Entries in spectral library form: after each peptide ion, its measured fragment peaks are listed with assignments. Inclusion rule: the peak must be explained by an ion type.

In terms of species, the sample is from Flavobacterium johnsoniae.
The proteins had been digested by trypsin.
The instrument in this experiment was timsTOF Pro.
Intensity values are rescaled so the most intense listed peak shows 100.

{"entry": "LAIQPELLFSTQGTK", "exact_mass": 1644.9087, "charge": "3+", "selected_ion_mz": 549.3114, "mz": [298.210, 305.182, 426.277, 433.240, 453.272, 516.274, 534.291, 600.339, 603.313, 621.321, 652.364, 737.458, 747.443, 750.374, 765.447, 768.391, 863.467, 878.540, 881.476, 994.561], "rel_int": [4, 8, 14, 11, 7, 3, 19, 4, 8, 77, 27, 7, 6, 4, 11, 100, 3, 11, 33, 17], "assignment": ["b3", "y3", "b4", "y4", "int. PELL", "y5-H2O", "y5", "int. PELLF", "y6-H2O", "y6", "b6", "a7", "b7-H2O", "y7-H2O", "b7", "y7", "y8-H2O", "b8", "y8", "y9"]}
ID confidence: confident, 99%

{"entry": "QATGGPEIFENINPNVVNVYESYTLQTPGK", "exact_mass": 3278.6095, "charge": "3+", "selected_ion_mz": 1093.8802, "mz": [301.151, 301.183, 402.234, 524.283, 530.295, 623.352, 624.262, 643.376, 744.423, 754.372, 901.442, 907.480, 994.522, 1144.535, 1257.608, 1286.622, 1371.657, 1468.721, 1499.730, 1582.751, 1598.800, 1681.820, 1763.859, 1876.908, 1908.964, 1993.995, 2139.049, 2157.060, 2250.119, 2286.112, 2379.172, 2518.185, 2526.262, 2637.205, 2732.326, 2860.377], "rel_int": [6, 41, 66, 8, 17, 7, 9, 23, 29, 25, 17, 7, 9, 6, 42, 34, 8, 9, 12, 11, 11, 51, 12, 10, 52, 100, 7, 17, 13, 8, 6, 17, 15, 8, 25, 11], "assignment": ["b3", "y3", "y4", "int. PNVVN", "y5", "int. PNVVNV", "b7-NH3", "y6", "y7", "b8", "b9", "y8", "y9", "b11", "b12", "y11", "b13", "b14", "y13", "b15", "y14", "b16", "b17-NH3", "b18-H2O", "y17", "b19", "b20-H2O", "b20", "y20", "b21", "y21", "b23-H2O", "y22", "b24", "b25-H2O", "b26-H2O"]}
ID confidence: confident, 99%

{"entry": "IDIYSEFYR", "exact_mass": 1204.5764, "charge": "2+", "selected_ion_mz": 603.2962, "mz": [229.117, 314.207, 321.155, 480.234, 485.255, 505.266, 614.294, 701.326, 703.333, 864.389, 1092.500], "rel_int": [11, 9, 7, 10, 8, 10, 49, 85, 15, 100, 44], "assignment": ["b2", "a3", "y2-NH3", "y7-H2O++", "y3", "b4", "y4", "y5", "b6-H2O", "y6", "y8"]}
ID confidence: confident, 99%